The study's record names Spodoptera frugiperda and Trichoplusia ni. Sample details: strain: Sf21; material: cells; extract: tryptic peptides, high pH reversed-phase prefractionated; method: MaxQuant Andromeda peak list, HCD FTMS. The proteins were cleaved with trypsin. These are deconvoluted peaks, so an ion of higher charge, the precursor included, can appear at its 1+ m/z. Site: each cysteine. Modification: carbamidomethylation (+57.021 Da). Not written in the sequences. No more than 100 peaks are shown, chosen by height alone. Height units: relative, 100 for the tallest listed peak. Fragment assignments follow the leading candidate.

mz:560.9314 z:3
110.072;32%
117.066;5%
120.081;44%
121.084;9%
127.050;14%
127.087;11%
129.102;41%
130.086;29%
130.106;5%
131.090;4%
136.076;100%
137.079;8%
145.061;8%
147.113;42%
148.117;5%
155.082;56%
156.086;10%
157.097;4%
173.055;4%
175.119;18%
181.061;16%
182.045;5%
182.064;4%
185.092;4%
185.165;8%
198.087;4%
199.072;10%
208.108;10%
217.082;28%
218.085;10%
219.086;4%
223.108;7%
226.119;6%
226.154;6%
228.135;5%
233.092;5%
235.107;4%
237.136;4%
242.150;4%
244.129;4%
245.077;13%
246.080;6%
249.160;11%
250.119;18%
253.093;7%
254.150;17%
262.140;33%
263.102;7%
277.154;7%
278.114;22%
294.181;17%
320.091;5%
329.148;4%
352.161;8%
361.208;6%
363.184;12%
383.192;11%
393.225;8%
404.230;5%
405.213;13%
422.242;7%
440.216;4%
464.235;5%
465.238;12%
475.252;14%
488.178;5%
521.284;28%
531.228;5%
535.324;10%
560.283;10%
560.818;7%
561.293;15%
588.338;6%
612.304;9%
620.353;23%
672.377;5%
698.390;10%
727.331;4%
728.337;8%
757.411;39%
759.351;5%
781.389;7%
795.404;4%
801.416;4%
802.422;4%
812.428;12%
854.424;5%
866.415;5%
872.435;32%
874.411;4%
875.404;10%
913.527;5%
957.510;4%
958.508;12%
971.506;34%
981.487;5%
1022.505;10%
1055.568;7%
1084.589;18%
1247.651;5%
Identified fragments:
- y1 +R, 175.119
- y3 +FA, 393.225
- y4 +Q, 521.284
- y5 +V, 620.353
- y6 +H, 757.411
- y7 +D, 872.435
- y8 +V, 971.506
- y9 +I, 1084.589
- y10 +Y, 1247.651
- b2 +GD, 173.055
- b3 +M[+15.9949], 320.091
- y7-H2O, 854.424
- a2, 145.061
- int(VDH), 352.161
- Imm-H, 110.072
- Imm-F, 120.081
- Imm-Y, 136.076
- Imm-F isotope, 121.084
- Imm-Y isotope, 137.079
Interpretation: GDM[+15.9949]NYIVDHVQFAR
ID confidence: confident, 99%
Not ruled out: none in contention
Elemental formula: C73H109N21O23S
Calculated mass: 1679.7726 Da
Error: -0.1 ppm
Intensity explained: 34%
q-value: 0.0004
Precursor neutral mass: 1679.772 Da
Order not shown by the fragments: G1-D2, F12-A13